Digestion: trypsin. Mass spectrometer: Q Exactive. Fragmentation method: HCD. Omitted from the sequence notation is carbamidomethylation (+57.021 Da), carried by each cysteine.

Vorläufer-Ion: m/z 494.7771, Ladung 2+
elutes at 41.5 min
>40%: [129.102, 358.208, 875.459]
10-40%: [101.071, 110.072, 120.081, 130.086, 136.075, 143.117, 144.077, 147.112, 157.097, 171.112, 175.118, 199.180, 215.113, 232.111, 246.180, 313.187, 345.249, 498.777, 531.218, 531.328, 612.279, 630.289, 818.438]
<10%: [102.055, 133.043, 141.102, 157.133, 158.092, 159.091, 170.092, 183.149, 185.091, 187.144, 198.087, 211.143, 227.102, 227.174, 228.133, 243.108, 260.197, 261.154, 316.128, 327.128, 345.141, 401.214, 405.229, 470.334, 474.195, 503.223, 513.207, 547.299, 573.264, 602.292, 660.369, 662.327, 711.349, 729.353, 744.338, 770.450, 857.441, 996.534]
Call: IGGTEWVVK
Posterior probability: 0.99
Calculated mass: 987.5389 Da
Error: +0.7 ppm
Neutral mass: 987.540 Da
Stretches of unproven order: none
What each peak is:
- imm(E), 102.055
- y1-H2O, 129.102
- y1-NH3, 130.086
- a2, 143.117
- y1, 147.112
- imm(W), 159.091
- b2, 171.112
- b3, 228.133
- y2, 246.180
- internal-GGTE, 345.141
- y3, 345.249
- y7-NH3^2+, 401.214
- internal-GTEW, 474.195
- y4, 531.328
- y5, 660.369
- y7, 818.438
- y8, 875.459